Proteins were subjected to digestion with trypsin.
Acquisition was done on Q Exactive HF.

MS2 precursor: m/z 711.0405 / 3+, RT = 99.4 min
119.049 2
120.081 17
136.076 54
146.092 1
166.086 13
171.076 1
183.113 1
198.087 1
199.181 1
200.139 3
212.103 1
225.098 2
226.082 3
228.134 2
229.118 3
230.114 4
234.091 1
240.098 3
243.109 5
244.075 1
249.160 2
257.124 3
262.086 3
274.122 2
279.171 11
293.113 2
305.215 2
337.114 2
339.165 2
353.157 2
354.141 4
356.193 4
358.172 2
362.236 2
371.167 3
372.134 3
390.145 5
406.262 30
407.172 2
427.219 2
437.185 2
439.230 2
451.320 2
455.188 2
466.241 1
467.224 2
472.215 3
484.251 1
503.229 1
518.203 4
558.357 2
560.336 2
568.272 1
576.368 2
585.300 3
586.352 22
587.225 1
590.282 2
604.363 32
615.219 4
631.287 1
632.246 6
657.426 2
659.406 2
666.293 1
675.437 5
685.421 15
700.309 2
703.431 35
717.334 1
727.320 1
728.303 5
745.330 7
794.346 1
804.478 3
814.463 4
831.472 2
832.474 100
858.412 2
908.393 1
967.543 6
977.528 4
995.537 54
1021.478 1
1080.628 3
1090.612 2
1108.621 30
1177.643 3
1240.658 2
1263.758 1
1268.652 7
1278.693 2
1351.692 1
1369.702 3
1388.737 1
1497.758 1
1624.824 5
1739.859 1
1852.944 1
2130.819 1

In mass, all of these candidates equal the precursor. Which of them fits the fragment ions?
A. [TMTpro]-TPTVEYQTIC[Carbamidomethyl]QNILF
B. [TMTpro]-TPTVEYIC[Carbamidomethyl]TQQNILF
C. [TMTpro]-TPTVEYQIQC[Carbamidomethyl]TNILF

Option B. Series b and y, matched ions: 10 for A, 13 for B and 9 for C.

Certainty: very high
Interpreted peaks: 120.081 Imm-F | 136.076 Imm-Y | 166.086 y1 | 200.139 internal NI-CO | 212.103 internal TQ-H2O | 228.134 internal NI | 229.118 internal VE | 230.114 internal TQ | 234.091 internal C[Carbamidomethyl]T-CO | 243.109 internal QN | 244.075 internal C[Carbamidomethyl]T-H2O | 257.124 internal QQ | 262.086 internal C[Carbamidomethyl]T | 274.122 internal IC[Carbamidomethyl] | 279.171 y2 | 293.113 internal EY | 305.215 whole tag | 356.193 internal QNI | 358.172 internal TQQ | 371.167 internal QQN | 372.134 internal C[Carbamidomethyl]TQ-H2O | 390.145 internal C[Carbamidomethyl]TQ | 406.262 b1 | 427.219 internal PTVE | 437.185 internal YIC[Carbamidomethyl] | 472.215 internal TQQN | 484.251 internal QQNI | 503.229 internal IC[Carbamidomethyl]TQ | 518.203 internal C[Carbamidomethyl]TQQ | 576.368 a3 | 586.352 b3-H2O | 590.282 internal PTVEY | 604.363 b3 | 675.437 a4 | 685.421 b4-H2O | 703.431 b4 | 804.478 a5 | 814.463 b5-H2O | 832.474 b5 | 967.543 a6 | 977.528 b6-H2O | 995.537 b6 | 1080.628 a7 | 1090.612 b7-H2O | 1108.621 b7 | 1240.658 a8 | 1268.652 b8 | 1351.692 b9-H2O | 1369.702 b9 | 1497.758 b10 | 1739.859 b12 | 1852.944 b13